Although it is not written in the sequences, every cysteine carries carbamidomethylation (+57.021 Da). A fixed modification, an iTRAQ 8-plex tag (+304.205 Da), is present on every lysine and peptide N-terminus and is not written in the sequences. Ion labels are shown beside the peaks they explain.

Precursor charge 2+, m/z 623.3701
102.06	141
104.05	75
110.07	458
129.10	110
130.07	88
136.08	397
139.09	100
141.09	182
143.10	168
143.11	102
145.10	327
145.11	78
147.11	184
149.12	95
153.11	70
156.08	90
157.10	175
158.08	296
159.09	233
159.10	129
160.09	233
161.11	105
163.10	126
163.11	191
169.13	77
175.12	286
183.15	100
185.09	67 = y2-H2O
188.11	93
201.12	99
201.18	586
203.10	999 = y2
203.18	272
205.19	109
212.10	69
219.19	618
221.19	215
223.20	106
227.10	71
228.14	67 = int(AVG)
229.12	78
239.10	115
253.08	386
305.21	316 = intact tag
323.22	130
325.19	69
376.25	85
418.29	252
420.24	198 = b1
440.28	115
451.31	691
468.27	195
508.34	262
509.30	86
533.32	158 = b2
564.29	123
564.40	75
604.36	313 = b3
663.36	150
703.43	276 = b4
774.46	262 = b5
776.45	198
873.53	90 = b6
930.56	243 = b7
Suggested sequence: DLAVAVGLPS 99%
Chemical formula: C49[13C]7H96N13[15N]O17
Precursor mass error: -2.1 ppm
Matched intensity: 23%
Bonds covered: 8 of 9
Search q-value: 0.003
Precursor neutral mass: 1244.726 Da
Stretches of unproven order: P9-S10

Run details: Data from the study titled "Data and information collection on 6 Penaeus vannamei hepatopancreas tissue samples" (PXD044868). The sample was sourced from Penaeus vannamei. The peptides result from digestion with trypsin. Instrument: Q Exactive HF.